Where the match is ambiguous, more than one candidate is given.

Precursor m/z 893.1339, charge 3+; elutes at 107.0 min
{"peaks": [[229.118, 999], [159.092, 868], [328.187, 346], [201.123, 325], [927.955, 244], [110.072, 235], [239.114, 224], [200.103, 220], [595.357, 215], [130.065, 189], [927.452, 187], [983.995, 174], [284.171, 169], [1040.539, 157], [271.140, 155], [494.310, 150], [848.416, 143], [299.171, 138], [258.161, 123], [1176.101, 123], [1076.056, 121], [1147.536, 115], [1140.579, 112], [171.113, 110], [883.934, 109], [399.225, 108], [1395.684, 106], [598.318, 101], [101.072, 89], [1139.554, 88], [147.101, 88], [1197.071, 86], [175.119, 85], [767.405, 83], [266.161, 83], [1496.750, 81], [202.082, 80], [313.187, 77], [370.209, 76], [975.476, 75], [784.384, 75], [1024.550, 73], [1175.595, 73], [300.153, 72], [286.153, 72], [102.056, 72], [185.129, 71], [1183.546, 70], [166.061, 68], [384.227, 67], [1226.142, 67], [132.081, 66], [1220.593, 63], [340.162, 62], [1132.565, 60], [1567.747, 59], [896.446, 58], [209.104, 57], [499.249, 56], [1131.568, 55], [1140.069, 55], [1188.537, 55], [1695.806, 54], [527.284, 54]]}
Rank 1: VEVAQALLSAGAATGAQDKEGDTPLHK
Confidence in the match: very strong, 99%
Could also be: n/a
PTMs: none; Precursor mass error: +3.0 ppm; Intensity explained: 71%; Backbone bonds with an ion: 19 of 26; Protein's organism: Chlamydomonas reinhardtii
Ions assigned: 101.07 Q immonium, 102.06 E immonium, 110.07 H immonium, 171.11 internal VA, 185.13 internal AL, 200.10 internal AQ, 201.12 a2, 229.12 b2, 266.16 y2-H2O, 271.14 internal AQA, 284.17 y2, 299.17 internal VAQ, 300.15 internal EVA, 313.19 internal QAL, 328.19 b3, 370.21 internal VAQA, 384.23 internal AQAL, 399.23 b4, 494.31 y4, 527.28 b5, 595.36 y5, 598.32 b6, 767.41 y7, 784.38 y15(2+), 848.42 y17(2+), 883.93 y18(2+), 896.45 y8, 927.45 y19(2+), 927.96 y19(2+) isotope, 975.48 y20-NH3(2+), 984.00 y20(2+), 1024.55 y9, 1040.54 y21(2+), 1076.06 y22(2+), 1131.57 y23-NH3(2+), 1132.57 b24-NH3(2+), 1139.55 y10, 1140.07 y23(2+), 1140.58 y23(2+) isotope, 1175.60 y24(2+), 1176.10 y24(2+) isotope, 1395.68 y13, 1496.75 y14, 1695.81 y17

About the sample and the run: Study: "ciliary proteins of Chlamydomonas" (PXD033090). The biological material was derived from Chlamydomonas reinhardtii. Sample conditions: strain: 21gr (CC-1690, mt+); genotype: wild type; material: cilia. Proteins were subjected to digestion with trypsin. Instrument: Q Exactive HF; fragmentation: HCD.